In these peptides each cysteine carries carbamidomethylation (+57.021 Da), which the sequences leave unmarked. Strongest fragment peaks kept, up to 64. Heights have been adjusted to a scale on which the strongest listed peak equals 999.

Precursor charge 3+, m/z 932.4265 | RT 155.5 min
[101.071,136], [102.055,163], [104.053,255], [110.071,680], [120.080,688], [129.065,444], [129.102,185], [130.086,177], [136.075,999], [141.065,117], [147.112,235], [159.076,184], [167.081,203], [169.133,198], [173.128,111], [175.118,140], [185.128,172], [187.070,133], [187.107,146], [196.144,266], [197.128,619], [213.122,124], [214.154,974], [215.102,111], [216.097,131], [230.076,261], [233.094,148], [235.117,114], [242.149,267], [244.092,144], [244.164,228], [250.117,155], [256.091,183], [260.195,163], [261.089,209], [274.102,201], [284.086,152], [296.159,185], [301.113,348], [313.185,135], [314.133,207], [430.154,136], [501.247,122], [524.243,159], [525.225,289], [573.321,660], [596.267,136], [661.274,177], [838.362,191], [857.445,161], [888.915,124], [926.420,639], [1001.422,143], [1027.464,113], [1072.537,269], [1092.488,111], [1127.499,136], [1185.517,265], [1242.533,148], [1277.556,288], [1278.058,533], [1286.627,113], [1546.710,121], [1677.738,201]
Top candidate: QIANDAENYVMEMDVSQFHPSELK
Estimated probability: 99%
Chemical formula: C120H183N31O42S2
Theoretical neutral mass: 2794.2578 Da
Precursor error: -0.1 ppm
Bond coverage: 13 of 23
From protein: Bm8691 (Bm8691, A0A1P6CGT9)
Protein positions: 73-96
Taxon: Brugia malayi
Annotated peaks:
* 147.112 = y1
* 260.195 = y2
* 573.321 = y5
* 857.445 = y7
* 1072.537 = y9
* 1286.627 = y11
* 1546.710 = y13
* 1677.738 = y14
* 888.915 = y15 2+
* 1027.464 = y17 2+
* 1127.499 = y19 2+
* 1277.556 = y22 2+
* 242.149 = b2
* 313.185 = b3
* 129.102 = y1-H2O
* 130.086 = y1-NH3
* 296.159 = b3-NH3
* 524.243 = b5-H2O
* 525.225 = b5-NH3
* 596.267 = b6-NH3
* 838.362 = b8-H2O
* 1001.422 = b9-H2O
* 101.071 = a1
* 214.154 = a2
* 926.420 = p-H2O 3+
* 159.076 = int. DA-CO
* 185.128 = int. IA
* 187.070 = int. DA
* 187.107 = int. VS
* 215.102 = int. DV
* 216.097 = int. SQ
* 230.076 = int. ND
* 233.094 = int. ME-CO
* 235.117 = int. HP
* 244.092 = int. EN
* 261.089 = int. ME
* 301.113 = int. AND
* 314.133 = int. PSE
* 430.154 = int. NDAE
* 102.055 = imm. E
* 104.053 = imm. M
* 110.071 = imm. H
* 120.080 = imm. F
* 136.075 = imm. Y
* 1278.058 = y22 2+ M+1

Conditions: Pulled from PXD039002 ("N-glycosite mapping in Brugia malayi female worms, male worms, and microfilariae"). Sample organism: Brugia malayi. Sample conditions: material: whole worms; time: adult male; treatment: PNGase F deglycosylation in 18O water; extract: total tryptic peptides (no enrichment). The proteins were cleaved with trypsin. Instrument of acquisition: Q Exactive.